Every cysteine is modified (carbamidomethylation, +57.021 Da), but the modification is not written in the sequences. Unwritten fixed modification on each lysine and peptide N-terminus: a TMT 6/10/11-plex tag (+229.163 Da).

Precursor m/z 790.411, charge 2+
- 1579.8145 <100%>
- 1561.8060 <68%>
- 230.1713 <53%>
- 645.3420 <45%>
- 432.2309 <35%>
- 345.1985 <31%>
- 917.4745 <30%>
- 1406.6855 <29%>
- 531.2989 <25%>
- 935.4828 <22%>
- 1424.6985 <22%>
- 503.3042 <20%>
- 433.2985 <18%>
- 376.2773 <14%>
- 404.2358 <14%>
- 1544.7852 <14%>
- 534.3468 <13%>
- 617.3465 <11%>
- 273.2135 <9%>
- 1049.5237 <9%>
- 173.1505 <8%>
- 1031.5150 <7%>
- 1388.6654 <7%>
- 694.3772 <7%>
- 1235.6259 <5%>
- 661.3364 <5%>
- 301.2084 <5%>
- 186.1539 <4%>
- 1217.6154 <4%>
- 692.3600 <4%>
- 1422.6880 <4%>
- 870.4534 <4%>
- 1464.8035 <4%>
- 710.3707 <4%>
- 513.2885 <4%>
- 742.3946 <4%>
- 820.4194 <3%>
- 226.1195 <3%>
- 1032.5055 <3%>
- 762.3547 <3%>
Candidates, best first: not identified
Neutral mass: 1578.807 Da

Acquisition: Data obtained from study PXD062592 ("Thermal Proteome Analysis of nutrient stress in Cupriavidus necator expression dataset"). The origin of the sample is Cupriavidus necator H16. Experimental condition: strain: H16; material: cells. Protease for the digest: trypsin. Data were collected on Q Exactive. Processing: isotope clusters collapsed and converted to charge 1; other peaks left as measured.